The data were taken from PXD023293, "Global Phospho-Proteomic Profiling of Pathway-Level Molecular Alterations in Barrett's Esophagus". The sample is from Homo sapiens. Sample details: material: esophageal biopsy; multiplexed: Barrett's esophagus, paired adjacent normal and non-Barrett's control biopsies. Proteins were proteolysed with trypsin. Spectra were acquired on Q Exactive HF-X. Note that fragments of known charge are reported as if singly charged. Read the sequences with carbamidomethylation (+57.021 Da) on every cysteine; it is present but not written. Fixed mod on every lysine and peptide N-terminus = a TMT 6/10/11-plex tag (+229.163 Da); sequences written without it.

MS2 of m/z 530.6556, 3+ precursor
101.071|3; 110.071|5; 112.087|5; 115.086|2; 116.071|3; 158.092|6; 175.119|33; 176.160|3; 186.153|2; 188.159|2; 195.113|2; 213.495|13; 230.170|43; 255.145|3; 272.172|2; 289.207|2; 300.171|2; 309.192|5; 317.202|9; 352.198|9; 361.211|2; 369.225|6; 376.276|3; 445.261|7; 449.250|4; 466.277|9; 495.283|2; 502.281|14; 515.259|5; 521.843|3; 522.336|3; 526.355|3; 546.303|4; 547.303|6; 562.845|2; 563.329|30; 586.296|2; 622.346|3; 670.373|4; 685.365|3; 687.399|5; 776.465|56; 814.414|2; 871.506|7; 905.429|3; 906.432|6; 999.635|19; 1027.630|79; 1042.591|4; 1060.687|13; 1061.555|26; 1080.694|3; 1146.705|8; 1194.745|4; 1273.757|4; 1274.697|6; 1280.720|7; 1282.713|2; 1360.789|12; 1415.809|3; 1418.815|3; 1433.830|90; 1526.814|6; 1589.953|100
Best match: SQGPAKPPPPR
How sure: very high
Formula: C66[13C]8H122N18[15N]2O18
Calculated mass: 1588.9455 Da
Precursor mass error: -0.3 ppm
Matched intensity: 54%
From protein: Disintegrin and metalloproteinase domain-containing protein 15 (ADAM15, Q13444)
Location: 809-819
Measured neutral mass: 1588.945 Da
Stretches of unproven order: P4-A5
What each peak is:
y1	175.119
y2	272.172
y3	369.225
y4	466.277
y5	563.329
y10	1273.757
b1	317.202
b2	445.261
b3	502.281
b5	670.373
b6	1027.630
b7²⁺	562.845
y1-NH3	158.092
y2-NH3	255.145
y3-NH3	352.198
y4-NH3	449.250
y5-NH3	546.303
a1	289.207
a6	999.635
prec	1589.953
internal PAK	526.355
imm(Q)	101.071
imm(R-NH3)	112.087
intact tag	230.170